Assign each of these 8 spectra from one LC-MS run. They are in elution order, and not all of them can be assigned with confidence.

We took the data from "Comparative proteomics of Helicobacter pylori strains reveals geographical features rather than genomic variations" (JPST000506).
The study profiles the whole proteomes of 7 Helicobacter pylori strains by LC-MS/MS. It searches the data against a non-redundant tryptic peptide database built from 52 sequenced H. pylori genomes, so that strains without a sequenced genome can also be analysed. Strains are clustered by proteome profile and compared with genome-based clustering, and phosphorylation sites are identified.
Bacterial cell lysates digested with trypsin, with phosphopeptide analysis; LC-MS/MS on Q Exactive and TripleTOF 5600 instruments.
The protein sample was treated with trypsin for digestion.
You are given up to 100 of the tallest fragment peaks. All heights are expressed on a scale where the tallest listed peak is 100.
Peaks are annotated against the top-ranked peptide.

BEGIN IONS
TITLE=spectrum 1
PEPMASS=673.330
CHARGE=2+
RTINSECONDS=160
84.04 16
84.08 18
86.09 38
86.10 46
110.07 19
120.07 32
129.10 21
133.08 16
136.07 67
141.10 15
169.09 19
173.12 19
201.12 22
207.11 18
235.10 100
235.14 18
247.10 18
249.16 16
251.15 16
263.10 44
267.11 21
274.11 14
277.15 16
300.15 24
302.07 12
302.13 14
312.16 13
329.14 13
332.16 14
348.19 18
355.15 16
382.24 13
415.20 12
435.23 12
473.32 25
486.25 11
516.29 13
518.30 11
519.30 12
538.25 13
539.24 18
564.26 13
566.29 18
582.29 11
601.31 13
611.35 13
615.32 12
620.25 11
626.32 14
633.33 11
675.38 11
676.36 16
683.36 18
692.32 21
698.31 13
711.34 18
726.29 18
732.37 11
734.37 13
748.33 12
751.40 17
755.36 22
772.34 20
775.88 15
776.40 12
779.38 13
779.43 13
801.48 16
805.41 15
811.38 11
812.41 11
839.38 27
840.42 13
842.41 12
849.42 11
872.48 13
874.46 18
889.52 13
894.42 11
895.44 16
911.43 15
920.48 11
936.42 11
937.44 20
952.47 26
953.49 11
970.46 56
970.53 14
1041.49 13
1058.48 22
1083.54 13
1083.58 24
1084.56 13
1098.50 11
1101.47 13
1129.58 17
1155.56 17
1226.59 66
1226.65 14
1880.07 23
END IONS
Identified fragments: no ion series assigned
Peptide: not identified

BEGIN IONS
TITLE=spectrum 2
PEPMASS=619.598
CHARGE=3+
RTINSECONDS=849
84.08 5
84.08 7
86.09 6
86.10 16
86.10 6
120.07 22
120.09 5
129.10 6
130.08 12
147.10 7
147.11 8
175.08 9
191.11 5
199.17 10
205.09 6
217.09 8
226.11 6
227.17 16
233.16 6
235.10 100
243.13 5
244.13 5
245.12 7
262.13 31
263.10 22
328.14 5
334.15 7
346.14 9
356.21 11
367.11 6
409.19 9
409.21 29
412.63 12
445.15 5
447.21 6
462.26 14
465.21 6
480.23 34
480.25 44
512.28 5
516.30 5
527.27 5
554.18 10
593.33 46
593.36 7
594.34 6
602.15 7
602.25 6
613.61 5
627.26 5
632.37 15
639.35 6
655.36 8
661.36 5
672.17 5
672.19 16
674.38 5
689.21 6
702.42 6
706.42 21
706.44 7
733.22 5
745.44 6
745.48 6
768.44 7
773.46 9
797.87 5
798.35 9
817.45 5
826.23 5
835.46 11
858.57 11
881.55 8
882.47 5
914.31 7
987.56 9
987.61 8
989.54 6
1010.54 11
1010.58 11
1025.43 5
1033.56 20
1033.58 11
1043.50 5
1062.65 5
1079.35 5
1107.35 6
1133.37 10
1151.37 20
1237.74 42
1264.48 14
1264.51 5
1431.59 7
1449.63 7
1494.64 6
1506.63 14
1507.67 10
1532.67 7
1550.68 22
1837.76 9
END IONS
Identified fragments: no ion series assigned
Peptide: no peptide assigned

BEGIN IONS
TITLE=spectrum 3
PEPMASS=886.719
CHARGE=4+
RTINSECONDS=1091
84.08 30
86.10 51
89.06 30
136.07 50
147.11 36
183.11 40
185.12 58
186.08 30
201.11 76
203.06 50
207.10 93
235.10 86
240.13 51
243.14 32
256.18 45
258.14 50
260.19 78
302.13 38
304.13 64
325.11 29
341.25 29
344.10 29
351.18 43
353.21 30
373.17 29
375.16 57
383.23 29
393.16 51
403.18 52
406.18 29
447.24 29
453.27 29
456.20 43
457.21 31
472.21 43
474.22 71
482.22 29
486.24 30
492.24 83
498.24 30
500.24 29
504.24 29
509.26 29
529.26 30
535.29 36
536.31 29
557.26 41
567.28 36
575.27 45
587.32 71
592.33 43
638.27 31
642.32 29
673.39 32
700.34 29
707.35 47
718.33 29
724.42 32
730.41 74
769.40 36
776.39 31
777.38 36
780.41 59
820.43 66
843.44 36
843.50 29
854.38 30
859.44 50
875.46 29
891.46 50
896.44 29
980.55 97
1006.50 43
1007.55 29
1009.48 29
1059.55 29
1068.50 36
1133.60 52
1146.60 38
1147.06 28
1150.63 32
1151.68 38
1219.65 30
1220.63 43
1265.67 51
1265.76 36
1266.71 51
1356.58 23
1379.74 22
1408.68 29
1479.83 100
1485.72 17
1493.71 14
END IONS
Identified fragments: no ion series assigned
Peptide: unassigned

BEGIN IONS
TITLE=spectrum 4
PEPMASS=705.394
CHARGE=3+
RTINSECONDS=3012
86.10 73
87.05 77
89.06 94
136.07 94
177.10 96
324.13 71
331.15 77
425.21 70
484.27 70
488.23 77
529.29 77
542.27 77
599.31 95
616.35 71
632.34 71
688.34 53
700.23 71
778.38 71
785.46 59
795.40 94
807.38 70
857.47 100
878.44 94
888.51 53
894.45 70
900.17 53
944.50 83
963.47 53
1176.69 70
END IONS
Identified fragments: no ion series assigned
Peptide: unassigned

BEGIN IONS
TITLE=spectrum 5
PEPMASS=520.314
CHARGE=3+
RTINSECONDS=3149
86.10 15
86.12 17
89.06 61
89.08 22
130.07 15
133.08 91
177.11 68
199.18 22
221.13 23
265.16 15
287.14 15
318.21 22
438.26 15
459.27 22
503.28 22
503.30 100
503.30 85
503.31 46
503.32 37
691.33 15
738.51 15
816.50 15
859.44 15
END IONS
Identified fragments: no ion series assigned
Peptide: unknown

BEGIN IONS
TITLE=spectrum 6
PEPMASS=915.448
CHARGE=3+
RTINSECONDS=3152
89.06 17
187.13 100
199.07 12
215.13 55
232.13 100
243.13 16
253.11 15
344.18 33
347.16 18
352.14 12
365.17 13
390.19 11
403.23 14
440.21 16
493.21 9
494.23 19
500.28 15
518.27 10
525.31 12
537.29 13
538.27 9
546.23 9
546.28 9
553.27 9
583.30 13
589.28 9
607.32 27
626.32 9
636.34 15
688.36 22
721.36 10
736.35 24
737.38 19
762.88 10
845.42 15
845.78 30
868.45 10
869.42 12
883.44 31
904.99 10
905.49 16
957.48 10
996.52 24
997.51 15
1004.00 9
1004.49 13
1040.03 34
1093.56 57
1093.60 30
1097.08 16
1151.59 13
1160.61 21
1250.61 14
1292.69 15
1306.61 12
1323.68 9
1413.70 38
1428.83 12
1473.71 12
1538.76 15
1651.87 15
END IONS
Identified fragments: no ion series assigned
Peptide: no confident match

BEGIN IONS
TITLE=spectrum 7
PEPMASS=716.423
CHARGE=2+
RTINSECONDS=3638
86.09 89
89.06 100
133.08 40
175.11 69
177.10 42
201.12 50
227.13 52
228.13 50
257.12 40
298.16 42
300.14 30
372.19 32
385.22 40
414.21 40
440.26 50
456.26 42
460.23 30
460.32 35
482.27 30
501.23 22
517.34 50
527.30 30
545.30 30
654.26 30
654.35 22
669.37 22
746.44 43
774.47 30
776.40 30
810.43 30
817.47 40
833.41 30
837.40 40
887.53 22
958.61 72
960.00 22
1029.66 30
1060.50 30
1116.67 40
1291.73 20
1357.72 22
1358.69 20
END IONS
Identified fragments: no ion series assigned
Peptide: none found

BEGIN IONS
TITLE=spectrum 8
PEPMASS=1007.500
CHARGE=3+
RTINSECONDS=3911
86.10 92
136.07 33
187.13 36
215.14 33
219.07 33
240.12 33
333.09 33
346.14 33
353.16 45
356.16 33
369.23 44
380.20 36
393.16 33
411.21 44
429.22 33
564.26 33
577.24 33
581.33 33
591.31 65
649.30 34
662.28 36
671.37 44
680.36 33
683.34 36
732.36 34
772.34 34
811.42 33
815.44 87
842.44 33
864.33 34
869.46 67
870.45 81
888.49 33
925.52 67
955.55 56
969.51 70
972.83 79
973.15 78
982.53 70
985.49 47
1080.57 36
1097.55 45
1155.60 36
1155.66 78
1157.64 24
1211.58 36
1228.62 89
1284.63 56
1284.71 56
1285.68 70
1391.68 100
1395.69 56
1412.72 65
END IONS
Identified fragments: no ion series assigned
Peptide: unidentified